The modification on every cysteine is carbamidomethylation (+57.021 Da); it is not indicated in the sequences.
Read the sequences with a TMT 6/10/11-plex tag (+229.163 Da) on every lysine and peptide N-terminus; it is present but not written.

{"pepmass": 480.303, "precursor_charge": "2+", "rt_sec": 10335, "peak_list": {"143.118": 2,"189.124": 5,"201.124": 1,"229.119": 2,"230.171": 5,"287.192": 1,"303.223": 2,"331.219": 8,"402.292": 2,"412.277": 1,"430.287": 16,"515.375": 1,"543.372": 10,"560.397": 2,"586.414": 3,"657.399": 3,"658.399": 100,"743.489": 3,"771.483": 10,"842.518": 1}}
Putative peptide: TVLDLAV
Match probability: 0.99
Other candidates: none in contention
Calculated monoisotopic mass: 958.5902 Da; Share of listed intensity explained: 94%; Bonds covered: 6 of 6; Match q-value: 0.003; Peptide ends: one end was not made by the enzyme
Assigned peaks:
m/z 189.124: y2
m/z 201.124: internal LD-CO
m/z 229.119: internal LD
m/z 230.171: whole tag
m/z 303.223: a1
m/z 331.219: b1
m/z 402.292: a2
m/z 412.277: b2-H2O
m/z 430.287: b2
m/z 515.375: a3
m/z 543.372: b3
m/z 658.399: b4
m/z 743.489: a5
m/z 771.483: b5
m/z 842.518: b6

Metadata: The sample is from Homo sapiens. Sample conditions: material: lung tissue; clinical group: never-smoker lung adenocarcinoma without EGFR or ALK alteration; extract: tryptic peptides, high-pH reversed-phase fraction, global proteome; fraction: 23. Digestion: trypsin. Instrument: Q Exactive (fragmentation by HCD).